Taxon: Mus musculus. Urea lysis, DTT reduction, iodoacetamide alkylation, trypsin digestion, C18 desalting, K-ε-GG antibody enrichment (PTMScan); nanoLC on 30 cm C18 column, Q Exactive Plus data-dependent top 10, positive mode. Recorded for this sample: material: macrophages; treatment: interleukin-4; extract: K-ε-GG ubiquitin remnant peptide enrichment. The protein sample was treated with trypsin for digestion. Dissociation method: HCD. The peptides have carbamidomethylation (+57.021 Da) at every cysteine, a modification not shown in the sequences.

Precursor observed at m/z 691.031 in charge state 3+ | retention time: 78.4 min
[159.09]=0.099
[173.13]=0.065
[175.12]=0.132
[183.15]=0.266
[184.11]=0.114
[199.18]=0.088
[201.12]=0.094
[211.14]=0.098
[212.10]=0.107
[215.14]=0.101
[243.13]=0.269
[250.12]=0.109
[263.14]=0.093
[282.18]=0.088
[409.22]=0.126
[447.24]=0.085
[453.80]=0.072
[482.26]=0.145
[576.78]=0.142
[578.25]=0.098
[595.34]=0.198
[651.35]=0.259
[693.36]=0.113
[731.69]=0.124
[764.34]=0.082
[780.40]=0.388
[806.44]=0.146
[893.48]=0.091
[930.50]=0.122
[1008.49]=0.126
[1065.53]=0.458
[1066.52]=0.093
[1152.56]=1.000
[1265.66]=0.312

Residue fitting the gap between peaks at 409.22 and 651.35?
Gap of 242.13 observed, consistent with residue mass 242.14 for lysine (K) with a diglycine remnant of ubiquitin.

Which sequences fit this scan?
NPPLAEALLSGDLEK[GG]FSR, probability 0.99

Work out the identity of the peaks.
{"175.12": "y1 +R", "409.22": "y3 +FS", "651.35": "y4 +K[GG]", "780.40": "y5 +E", "893.48": "y6 +L", "447.24": "y6 2+", "1008.49": "y7 +D", "1065.53": "y8 +G", "1152.56": "y9 +S", "576.78": "y9 2+", "1265.66": "y10 +L", "930.50": "y16 2+", "212.10": "b2 +NP", "693.36": "b7", "806.44": "b8 +L", "184.11": "a2", "173.13": "int(LS-CO)", "183.15": "int(PL-CO)", "201.12": "int(LS)", "211.14": "int(PL)", "215.14": "int(LE-CO)", "243.13": "int(LE)", "282.18": "int(PLA)", "482.26": "int(PLAEA)", "595.34": "int(PLAEAL)"}

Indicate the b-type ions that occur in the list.
b2, b7 and b8.

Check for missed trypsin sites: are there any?
Missed sites: 0.

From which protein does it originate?
Protein DDI1 homolog 2 (Ddi2, A2ADY9), residues 156 to 173.

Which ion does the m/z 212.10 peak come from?
m/z 212.10, ion b2, the first 2 residues (NP), charge 1+.